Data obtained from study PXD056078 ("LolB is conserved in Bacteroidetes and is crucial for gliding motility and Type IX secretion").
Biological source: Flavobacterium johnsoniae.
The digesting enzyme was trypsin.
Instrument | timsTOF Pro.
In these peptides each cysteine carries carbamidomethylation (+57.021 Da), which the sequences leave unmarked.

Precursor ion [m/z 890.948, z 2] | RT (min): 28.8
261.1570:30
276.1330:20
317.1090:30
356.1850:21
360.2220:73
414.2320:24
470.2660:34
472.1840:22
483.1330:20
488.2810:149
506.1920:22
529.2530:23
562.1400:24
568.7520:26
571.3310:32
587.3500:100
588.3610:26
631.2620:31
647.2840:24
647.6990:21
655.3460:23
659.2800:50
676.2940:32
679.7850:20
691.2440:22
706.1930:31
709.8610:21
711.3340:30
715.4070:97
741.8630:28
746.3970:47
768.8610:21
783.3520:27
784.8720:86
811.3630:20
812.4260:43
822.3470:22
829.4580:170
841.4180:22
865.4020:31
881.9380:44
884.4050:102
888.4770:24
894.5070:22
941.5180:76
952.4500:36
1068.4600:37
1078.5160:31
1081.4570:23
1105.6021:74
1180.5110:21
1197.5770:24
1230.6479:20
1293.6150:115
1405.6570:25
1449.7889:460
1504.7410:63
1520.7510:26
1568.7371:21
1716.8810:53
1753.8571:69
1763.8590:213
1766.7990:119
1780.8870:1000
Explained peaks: y2 +NK (261.16) | y3 +V (360.22) | y4 +Q (488.28) | y5 +V (587.35) | y6 +Q (715.41) | y7 +N (829.46) | y9 +YI (1105.60) | y13 (1568.74) | y13++ (784.87) | y14++ +L (841.42) | b4 (414.23) | b5 +D (529.25) | b6 +M[Oxidation] (676.29) | b8 +YI (952.45) | b11 +NQV (1293.62) | b13 +QV (1520.75) | y7-NH3 (812.43) | y13-CH4SO (1504.74) | b6-NH3 (659.28) | b7-NH3 (822.35) | prec-H2O++ (881.94) | prec (1780.89) | SND internal (317.11)
Assignment: VLSNDM[Oxidation]YINQVQVNK (very high)
Mods: oxidation on M6
Calculated mass: 1779.8825 Da
Bond coverage: 11 of 14
Protein's organism: Flavobacterium johnsoniae